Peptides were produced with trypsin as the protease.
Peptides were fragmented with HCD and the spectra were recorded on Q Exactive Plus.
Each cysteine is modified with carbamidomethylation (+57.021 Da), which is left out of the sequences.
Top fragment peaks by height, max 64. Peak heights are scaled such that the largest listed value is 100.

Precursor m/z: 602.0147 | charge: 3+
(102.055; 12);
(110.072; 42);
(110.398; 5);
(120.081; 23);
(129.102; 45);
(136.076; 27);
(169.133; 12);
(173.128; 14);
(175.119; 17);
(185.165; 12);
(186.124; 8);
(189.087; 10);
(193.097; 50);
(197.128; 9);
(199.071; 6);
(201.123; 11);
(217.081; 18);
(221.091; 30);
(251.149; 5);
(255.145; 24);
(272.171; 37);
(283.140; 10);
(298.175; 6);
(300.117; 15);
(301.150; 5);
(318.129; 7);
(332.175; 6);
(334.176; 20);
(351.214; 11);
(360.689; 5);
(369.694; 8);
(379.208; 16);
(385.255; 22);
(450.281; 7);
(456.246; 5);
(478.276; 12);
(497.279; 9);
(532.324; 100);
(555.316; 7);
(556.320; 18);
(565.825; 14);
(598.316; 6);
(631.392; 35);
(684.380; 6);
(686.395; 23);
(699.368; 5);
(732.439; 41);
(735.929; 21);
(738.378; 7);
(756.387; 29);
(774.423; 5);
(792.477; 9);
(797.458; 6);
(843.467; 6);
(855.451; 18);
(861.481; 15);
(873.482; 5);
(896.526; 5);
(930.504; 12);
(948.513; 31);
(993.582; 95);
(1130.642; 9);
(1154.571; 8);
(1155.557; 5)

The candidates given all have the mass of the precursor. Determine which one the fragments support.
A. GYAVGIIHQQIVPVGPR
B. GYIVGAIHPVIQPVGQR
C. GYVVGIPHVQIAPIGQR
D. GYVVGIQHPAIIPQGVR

Answer: B

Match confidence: 99%
Peaks accounted for: y1 175.119, y5 556.320, y6 684.380, y7 797.458, y8 896.526, y9 993.582, y10 1130.642, y10²⁺ 565.825, y13²⁺ 686.395, y14²⁺ 735.929, y15²⁺ 792.477, b2 221.091, b3 334.176, a2 193.097, int(GAIH) 379.208, imm H 110.072, imm Y 136.076